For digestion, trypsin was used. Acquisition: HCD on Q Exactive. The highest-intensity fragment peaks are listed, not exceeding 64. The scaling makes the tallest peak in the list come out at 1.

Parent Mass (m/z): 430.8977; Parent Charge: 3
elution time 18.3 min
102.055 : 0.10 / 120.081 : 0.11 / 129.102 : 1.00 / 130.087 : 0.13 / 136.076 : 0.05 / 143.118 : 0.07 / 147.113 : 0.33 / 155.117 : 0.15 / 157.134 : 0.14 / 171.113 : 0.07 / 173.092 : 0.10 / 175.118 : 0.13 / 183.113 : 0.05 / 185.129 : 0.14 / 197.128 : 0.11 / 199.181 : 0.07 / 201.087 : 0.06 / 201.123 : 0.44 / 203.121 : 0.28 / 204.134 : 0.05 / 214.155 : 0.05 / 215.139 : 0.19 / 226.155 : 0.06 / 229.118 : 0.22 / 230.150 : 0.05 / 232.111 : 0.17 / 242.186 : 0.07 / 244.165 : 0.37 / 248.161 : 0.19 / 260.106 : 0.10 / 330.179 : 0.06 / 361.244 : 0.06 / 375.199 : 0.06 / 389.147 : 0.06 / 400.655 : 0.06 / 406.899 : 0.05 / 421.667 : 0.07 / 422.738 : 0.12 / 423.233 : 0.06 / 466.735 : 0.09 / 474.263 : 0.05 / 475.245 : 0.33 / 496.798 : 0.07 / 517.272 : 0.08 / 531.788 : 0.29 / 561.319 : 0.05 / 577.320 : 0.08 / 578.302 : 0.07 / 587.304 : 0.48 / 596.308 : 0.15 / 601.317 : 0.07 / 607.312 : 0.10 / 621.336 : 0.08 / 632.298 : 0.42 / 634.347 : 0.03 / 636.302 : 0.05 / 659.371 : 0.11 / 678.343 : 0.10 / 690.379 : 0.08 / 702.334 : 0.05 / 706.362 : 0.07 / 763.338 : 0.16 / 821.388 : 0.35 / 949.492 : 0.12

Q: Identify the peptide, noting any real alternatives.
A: VEIKDESEITK, probability 99%

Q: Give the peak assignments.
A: E immonium at 102.055, y1-H2O at 129.102, y1-NH3 at 130.087, y1 at 147.113, a2 at 201.123, b2 at 229.118, y2-H2O at 230.150, y2 at 248.161, y3 at 361.244, y8-NH3^2+ at 466.735, y8^2+ at 475.245, y9^2+ at 531.788, y5 at 577.320, y10-H2O^2+ at 587.304, y10^2+ at 596.308, y6 at 706.362, y7 at 821.388, y8 at 949.492